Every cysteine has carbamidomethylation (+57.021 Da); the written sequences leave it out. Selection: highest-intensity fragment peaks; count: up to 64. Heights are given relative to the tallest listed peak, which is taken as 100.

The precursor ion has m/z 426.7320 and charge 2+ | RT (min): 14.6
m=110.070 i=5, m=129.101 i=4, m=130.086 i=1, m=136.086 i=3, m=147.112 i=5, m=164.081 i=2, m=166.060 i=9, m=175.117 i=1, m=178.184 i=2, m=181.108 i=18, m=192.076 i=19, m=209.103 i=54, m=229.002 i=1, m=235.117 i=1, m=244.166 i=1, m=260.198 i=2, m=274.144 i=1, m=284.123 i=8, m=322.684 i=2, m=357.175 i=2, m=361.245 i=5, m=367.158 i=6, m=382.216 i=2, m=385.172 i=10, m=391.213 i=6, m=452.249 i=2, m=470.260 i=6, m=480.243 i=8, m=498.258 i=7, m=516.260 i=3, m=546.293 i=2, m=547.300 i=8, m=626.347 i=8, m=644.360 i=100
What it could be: {"AHPGETLK": "very high"}
Modified residues: none; Elemental formula: C37H61N11O12; Calculated mass: 851.4501 Da; Intensity explained: 77%; Bonds covered: 6 of 7; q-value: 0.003; From protein: D.melanogaster coding region cloned by GAL4 enhancer trap line (Chchd3, Q24269); Protein positions: 176-183; Taxon: Drosophila melanogaster; Measured neutral mass: 851.449 Da; Order taken from the database: G4-E5
Fragment matches:
| m/z | ion |
|---|---|
| 110.070 | imm(H) |
| 129.101 | y1-H2O |
| 130.086 | y1-NH3 |
| 147.112 | y1 |
| 181.108 | a2 |
| 209.103 | b2 |
| 235.117 | int(HP) |
| 260.198 | y2 |
| 284.123 | int(PGE) |
| 322.684 | y6++ |
| 361.245 | y3 |
| 385.172 | int(PGET) |
| 391.213 | y7++ |
| 498.258 | int(PGETL) |
| 547.300 | y5 |
| 626.347 | y6-H2O |
| 644.360 | y6 |

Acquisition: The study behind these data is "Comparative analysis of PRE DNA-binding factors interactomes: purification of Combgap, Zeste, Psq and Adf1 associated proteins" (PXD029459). The analysed material came from Drosophila melanogaster. Experimental condition: strain: S2 cells; material: nuclear extract; extract: immunoprecipitation eluate. Digestion of the proteins employed trypsin. The peptides were measured on Orbitrap Fusion Lumos.